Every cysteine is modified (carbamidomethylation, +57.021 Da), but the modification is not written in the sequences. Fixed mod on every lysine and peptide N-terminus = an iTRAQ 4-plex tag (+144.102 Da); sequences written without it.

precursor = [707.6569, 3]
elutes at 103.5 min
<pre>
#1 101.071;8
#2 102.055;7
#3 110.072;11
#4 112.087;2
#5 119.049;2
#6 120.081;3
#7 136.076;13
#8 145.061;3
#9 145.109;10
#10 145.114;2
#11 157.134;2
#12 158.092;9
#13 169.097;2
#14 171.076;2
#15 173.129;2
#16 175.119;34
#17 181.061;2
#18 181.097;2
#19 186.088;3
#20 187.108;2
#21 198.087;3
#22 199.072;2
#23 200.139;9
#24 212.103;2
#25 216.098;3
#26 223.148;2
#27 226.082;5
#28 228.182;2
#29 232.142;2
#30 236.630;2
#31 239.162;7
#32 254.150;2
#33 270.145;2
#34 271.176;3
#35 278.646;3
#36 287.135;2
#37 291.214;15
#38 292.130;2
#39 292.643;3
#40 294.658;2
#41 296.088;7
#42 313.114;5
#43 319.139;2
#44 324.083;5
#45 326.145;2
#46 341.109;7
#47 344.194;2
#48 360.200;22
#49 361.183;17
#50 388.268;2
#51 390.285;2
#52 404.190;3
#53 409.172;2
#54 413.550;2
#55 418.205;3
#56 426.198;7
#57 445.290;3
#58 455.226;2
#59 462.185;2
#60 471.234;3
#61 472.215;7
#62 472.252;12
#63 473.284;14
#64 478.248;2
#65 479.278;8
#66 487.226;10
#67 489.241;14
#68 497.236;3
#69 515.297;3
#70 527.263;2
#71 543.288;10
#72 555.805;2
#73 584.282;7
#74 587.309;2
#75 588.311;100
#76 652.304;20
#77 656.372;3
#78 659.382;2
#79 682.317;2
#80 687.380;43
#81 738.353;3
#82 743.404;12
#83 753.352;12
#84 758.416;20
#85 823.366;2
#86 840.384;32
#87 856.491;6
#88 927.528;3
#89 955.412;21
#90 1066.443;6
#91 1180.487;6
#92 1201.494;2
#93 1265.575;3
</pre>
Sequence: SQIDVALS[Phospho]QDSTYQGER (very strong)
Modified residues: phosphorylation on S8 | Theoretical neutral mass: 2119.9545 Da | Precursor error: -2.6 ppm | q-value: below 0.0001 | Species: Mus musculus
Assignments: immonium Q (101.07), immonium E (102.06), immonium R-17 (112.09), immonium Y (136.08), cleaved tag (145.11), y1-17 (158.09), y1 (175.12), y3(2+) (181.10), internal-QG (186.09), b1 (232.14), y2-17 (287.14), internal-YQ (292.13), b2 (360.20), y3 (361.18), a3 (445.29), y4-18 (471.23), y4-17 (472.22), b3 (473.28), y4 (489.24), b4 (588.31), y5 (652.30), a5 (659.38), b5 (687.38), y6 (753.35), b6 (758.42), y7-17 (823.37), y7 (840.38), y8 (955.41), y9-17 (1066.44), y11-98 (1265.58)

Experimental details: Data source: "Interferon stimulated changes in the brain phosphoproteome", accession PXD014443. In terms of species, the sample is from Mus musculus. Sample details: material: primary astrocytes; extract: singly phosphorylated peptides; fraction: 2. The digesting enzyme was trypsin. Instrument = Q Exactive.